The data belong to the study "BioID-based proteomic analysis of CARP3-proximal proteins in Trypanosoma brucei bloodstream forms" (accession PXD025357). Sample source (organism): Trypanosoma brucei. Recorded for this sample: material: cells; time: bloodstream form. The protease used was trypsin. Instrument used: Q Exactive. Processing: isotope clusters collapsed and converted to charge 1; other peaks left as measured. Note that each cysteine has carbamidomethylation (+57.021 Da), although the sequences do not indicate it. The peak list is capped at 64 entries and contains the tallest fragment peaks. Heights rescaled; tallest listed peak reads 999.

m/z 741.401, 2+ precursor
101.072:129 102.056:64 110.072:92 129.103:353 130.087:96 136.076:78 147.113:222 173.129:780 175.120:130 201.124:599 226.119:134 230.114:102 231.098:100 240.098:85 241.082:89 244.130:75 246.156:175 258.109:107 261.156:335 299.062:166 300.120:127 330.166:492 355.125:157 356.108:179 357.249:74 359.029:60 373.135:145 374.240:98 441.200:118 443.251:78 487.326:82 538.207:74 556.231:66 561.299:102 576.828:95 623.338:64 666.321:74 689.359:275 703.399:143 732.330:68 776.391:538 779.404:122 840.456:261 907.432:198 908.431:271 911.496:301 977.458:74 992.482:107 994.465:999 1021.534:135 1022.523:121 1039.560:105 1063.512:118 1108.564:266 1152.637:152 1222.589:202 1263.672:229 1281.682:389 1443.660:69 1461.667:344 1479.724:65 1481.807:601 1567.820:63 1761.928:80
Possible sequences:
1) TVELQAHSELLNK | 0.99
Mods: none
Formula: C64H108N18O22
Calculated mass: 1480.7886 Da
Bonds covered: 10 of 12
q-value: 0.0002
Precursor neutral mass: 1480.787 Da
Order not shown by the fragments: T1-V2, S8-E9
Marked peaks:
147.113 y1
261.156 y2
374.240 y3
487.326 y4
703.399 y6
840.456 y7
911.496 y8
1039.560 y9
1152.637 y10
576.828 y10²⁺
1281.682 y11
201.124 b2
330.166 b3
443.251 b4
779.404 b7
1108.564 b10
129.103 y1-H2O
130.087 y1-NH3
244.130 y2-NH3
1022.523 y9-NH3
1263.672 y11-H2O
173.129 a2
1481.807 precursor
101.072 immonium Q
102.056 immonium E
110.072 immonium H